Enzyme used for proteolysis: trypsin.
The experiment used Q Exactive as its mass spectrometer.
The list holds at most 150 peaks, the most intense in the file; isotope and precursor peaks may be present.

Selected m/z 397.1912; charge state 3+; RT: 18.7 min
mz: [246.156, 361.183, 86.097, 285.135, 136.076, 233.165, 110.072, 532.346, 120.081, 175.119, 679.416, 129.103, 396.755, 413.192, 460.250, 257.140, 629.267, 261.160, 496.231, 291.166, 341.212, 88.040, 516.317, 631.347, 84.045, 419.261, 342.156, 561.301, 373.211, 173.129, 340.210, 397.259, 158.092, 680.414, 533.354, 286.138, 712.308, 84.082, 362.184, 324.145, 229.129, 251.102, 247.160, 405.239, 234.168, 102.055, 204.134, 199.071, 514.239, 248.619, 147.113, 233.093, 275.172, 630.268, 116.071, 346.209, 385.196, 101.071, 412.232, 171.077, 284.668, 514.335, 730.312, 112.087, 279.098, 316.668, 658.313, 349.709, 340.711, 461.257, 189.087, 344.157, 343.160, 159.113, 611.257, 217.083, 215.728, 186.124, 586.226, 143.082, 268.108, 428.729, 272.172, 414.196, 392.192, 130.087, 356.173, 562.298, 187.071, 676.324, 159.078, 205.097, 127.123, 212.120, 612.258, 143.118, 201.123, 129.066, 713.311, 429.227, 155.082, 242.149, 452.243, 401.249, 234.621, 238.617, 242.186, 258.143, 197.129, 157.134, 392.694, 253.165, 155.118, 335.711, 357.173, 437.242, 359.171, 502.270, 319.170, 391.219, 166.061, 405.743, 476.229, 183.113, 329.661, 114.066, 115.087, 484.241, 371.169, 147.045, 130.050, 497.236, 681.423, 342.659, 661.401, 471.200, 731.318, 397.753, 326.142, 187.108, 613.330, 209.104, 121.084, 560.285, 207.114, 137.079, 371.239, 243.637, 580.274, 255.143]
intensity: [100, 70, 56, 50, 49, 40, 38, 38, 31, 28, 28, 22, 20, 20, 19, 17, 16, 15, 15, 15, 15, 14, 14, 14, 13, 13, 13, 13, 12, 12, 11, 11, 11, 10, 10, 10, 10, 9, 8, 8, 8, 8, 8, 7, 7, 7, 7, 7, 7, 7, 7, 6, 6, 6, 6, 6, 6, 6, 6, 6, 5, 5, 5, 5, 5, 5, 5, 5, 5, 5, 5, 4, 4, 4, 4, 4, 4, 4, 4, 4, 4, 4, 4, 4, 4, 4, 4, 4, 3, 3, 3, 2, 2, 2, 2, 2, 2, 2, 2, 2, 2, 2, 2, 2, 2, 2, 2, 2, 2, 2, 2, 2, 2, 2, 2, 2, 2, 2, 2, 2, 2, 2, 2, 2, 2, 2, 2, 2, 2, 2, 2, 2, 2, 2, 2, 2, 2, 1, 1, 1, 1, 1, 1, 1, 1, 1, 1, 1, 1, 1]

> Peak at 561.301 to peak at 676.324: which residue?
A gap of 115.023 fits aspartate (D), residue mass 115.027.

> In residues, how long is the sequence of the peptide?
The peptide has 11 residues.

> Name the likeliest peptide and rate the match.
HFGATDTVDAR
Confidence: 0.99

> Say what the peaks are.
88.040: imm D, 101.071: internal-GA-CO, 110.072: imm H, 112.087: imm R-NH3, 120.081: imm F, 121.084: imm F iso1, 129.066: internal-GA, 158.092: y1-NH3, 159.078: internal-DA-CO, 173.129: internal-TV-CO, 175.119: y1, 183.113: internal-TV-H2O, 187.071: internal-DA, 189.087: internal-TD-CO, 199.071: internal-TD-H2O, 201.123: internal-TV, 205.097: internal-FG, 217.083: internal-TD, 229.129: y2-NH3, 246.156: y2, 247.160: y2 iso1, 248.619: b5-H2O++, 257.140: a2, 258.143: a2 iso1, 285.135: b2, 286.138: internal-VDA, 324.145: b3-H2O, 329.661: y6-H2O++, 342.156: b3, 343.160: b3 iso1, 344.157: y3-NH3, 361.183: y3, 362.184: y3 iso1, 385.196: a4, 413.192: b4, 414.196: b4 iso1, 460.250: y4, 461.257: y4 iso1, 496.231: b5-H2O, 497.236: b5-H2O iso1, 514.239: b5, 561.301: y5, 611.257: b6-H2O, 612.258: b6-H2O iso1, 629.267: b6, 630.268: b6 iso1, 658.313: y6-H2O, 676.324: y6, 712.308: b7-H2O, 713.311: b7-H2O iso1, 730.312: b7, 731.318: b7 iso1

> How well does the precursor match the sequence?
The deviation from the calculated m/z of 397.1914 is -0.5 ppm.

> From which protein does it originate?
NAD/mycothiol-dependent formaldehyde dehydrogenase (MD-FALDH) (FRAAL2245, Q0RNJ4), residues 214 to 224.